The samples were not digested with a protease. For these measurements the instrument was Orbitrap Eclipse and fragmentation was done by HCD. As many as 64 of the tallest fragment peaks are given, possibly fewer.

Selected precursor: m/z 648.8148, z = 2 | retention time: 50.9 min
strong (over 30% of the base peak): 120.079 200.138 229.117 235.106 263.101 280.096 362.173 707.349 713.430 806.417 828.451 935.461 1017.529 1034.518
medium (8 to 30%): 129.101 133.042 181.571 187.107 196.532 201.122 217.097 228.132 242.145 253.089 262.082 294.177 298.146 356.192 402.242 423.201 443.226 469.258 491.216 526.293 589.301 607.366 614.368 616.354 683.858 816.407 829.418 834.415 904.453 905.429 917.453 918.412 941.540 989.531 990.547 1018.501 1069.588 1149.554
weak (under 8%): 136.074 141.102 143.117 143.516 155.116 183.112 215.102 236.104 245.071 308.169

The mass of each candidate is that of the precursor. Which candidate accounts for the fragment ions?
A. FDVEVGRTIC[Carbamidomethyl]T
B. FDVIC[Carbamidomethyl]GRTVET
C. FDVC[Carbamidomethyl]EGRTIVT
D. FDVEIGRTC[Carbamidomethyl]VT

Choice A, FDVEVGRTIC[Carbamidomethyl]T.

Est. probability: 99%
Assignments: F immonium = 120.079, C(cam) immonium = 133.042, int(DV-CO) = 187.107, int(VE-CO) = 201.122, int(DV) = 215.102, int(VE) = 229.117, a_2 = 235.106, y_2-H2O = 262.082, b_2 = 263.101, y_2 = 280.096, b_3 = 362.173, b_4 = 491.216, y_6 = 707.349, y_7 = 806.417, b_8 = 904.453, y_8-H2O = 917.453, y_8 = 935.461, b_9 = 1017.529, y_9 = 1034.518, y_10 = 1149.554